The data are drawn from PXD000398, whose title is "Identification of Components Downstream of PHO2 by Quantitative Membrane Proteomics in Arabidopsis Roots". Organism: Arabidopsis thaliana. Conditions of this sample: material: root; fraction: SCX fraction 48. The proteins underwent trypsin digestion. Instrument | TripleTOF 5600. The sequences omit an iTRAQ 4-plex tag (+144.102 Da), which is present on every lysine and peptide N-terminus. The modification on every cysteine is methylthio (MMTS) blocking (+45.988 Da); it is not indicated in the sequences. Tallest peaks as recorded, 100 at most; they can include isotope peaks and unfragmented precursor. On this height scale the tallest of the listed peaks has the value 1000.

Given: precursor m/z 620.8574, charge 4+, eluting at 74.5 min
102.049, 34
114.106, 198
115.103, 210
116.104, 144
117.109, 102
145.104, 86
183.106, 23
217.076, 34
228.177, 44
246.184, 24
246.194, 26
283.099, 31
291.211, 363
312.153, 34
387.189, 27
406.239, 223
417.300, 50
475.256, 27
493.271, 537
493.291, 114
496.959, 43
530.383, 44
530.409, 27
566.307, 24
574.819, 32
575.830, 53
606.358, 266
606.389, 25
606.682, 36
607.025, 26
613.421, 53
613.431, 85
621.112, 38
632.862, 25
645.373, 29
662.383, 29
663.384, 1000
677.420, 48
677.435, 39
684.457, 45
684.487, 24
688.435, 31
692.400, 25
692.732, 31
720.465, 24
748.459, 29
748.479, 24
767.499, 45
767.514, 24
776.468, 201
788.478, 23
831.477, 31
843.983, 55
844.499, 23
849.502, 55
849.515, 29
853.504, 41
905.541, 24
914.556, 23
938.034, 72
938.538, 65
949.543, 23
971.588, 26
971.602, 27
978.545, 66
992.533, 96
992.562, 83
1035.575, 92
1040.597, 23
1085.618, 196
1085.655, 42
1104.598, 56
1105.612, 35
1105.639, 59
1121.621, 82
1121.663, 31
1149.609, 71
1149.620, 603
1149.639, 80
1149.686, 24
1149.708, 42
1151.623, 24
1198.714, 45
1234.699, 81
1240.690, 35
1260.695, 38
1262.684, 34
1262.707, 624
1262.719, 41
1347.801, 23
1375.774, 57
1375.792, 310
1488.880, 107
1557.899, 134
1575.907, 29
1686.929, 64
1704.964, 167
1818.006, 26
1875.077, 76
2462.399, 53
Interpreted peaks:
291.211,y1+ +K
406.239,y2+ +D
493.271,y3+ +S
606.358,y4+ +L
663.384,y5+ +G
776.468,y6+ +L
992.533,y8+ +SE
1105.639,y9+ +L
417.300,b1+ +K
530.383,b2+ +L
677.420,b3+ +M[+15.9949]
748.459,b4+ +A
849.515,b5+ +T
978.545,b6+ +E
1035.575,b7+ +G
1149.620,b8+ +N
1262.707,b9+ +L
1375.792,b10+ +I
1488.880,b11+ +L
1575.907,b12+ +S
1704.964,b13+ +E
1818.006,b14+ +L
1875.077,b15+ +G
938.034,b15++
475.256,y3-H2O+
645.373,y5-H2O+
613.431,b3-CH4SO+
914.556,b6-CH4SO+
1085.618,b8-CH4SO+
566.307,b8-H2O++
1557.899,b12-H2O+
1686.929,b13-H2O+
843.983,b13-H2O++
720.465,a4+
1121.621,a8+
1347.801,a10+
387.189,internal SELG
114.106,tag reporter
115.103,tag reporter
116.104,tag reporter
117.109,tag reporter
938.538,b15++ 13C
Ranking:
* KLM[+15.9949]ATEGNLILSELGLSDK, probability 99%
Theoretical neutral mass: 2479.3933 Da; Share of listed intensity explained: 74%; Backbone bonds with an ion: 18 of 18; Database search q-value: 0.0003; Neutral mass: 2479.400 Da